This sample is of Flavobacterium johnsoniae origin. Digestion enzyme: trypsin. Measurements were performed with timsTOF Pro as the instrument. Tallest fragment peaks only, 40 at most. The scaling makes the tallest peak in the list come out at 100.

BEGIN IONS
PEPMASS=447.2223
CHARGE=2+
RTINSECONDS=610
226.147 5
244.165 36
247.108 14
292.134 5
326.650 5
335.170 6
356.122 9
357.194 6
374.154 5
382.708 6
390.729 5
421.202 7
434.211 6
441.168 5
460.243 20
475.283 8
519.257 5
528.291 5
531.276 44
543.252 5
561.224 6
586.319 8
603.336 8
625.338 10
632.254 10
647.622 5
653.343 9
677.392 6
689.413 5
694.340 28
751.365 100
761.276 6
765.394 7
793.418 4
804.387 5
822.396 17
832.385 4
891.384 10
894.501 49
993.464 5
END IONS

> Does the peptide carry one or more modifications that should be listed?
No modification to report.

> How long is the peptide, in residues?
It has 9 residues.

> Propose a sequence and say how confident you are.
1. AAGYATDPK (0.99)

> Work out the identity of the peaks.
ion	m/z
y2	244.17
y4	460.24
y5	531.28
y6	694.34
y7	751.37
y8	822.40
b5	434.21
y8-H2O	804.39

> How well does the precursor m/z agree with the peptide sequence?
theoretical_mz=447.2218; error=+1.1 ppm.

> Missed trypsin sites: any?
None.